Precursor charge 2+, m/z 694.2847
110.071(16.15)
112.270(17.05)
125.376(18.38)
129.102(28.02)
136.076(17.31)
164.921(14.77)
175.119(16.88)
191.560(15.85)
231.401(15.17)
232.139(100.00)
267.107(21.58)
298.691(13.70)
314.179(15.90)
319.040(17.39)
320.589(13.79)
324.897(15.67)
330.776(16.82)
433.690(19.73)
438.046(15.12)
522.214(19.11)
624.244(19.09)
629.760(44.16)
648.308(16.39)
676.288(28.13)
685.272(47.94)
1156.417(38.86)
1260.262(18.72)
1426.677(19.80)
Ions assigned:
- 136.076: immonium Y
- 175.119: y1
- 232.139: y2
- 685.272: parent-H2O^2
- 1156.417: b10
Best candidate: MDNM(+15.99)DGAELYGR - 45%; or M(+15.99)DNMDGAELYGR - 15%
The doubt is over which residue is modified.
Neutral mass: 1386.555 Da

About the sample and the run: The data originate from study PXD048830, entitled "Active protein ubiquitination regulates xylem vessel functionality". Biological source: Arabidopsis thaliana. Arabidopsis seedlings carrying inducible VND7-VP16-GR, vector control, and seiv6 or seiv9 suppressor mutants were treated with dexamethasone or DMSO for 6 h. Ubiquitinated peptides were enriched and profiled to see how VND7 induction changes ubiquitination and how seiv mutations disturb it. Recorded for this sample: material: seedling; treatment: dexamethasone (DEX); dose: 10 uM; time: 6 h; medium: Murashige and Skoog medium; extract: ubiquitin remnant (K-ε-GG) peptide immunoprecipitation. Proteolysis was carried out with trypsin. Instrument: Q Exactive Plus (fragmentation by HCD).